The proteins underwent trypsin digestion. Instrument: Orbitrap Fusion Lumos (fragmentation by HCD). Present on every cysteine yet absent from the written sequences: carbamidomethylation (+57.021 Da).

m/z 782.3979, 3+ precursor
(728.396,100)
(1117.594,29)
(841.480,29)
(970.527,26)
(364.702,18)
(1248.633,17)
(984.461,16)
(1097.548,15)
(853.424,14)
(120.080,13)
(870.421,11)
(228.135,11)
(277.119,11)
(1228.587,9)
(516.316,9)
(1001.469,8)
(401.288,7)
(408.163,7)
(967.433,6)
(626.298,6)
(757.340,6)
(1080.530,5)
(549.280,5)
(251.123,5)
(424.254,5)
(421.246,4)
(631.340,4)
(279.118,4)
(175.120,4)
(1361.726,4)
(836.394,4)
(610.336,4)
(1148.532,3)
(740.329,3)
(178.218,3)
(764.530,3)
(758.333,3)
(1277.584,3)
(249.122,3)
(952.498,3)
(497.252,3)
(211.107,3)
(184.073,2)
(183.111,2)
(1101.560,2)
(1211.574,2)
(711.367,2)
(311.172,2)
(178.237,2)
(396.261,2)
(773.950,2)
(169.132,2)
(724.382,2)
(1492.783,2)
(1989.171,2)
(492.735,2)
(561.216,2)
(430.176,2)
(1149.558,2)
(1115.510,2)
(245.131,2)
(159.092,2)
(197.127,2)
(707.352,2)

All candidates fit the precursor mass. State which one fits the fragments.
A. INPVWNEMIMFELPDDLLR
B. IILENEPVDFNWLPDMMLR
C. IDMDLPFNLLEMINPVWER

INPVWNEMIMFELPDDLLR, candidate A.

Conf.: 99%
Labelled peaks:
120.080  immonium F
159.092  immonium W
169.132  internal PV-CO
175.120  y1
197.127  internal PV
211.107  b2-NH3
228.135  b2
245.131  internal MI
249.122  internal FE-CO
251.123  internal MF-CO
277.119  internal FE
279.118  internal MF
311.172  internal NPV
364.702  y6²⁺
396.261  a4
401.288  y3
408.163  internal MFE
421.246  y7²⁺
424.254  b4
430.176  internal WNE
497.252  internal NPVW
516.316  y4
561.216  internal WNEM
610.336  b5
626.298  internal PVWNE
631.340  y5
707.352  b6-NH3
711.367  y6-NH3
724.382  b6
728.396  y6
757.340  internal PVWNEM
836.394  b7-NH3
841.480  y7
853.424  b7
967.433  b8-NH3
970.527  y8
984.461  b8
1080.530  b9-NH3
1097.548  b9
1117.594  y9
1228.587  b10
1248.633  y10
1361.726  y11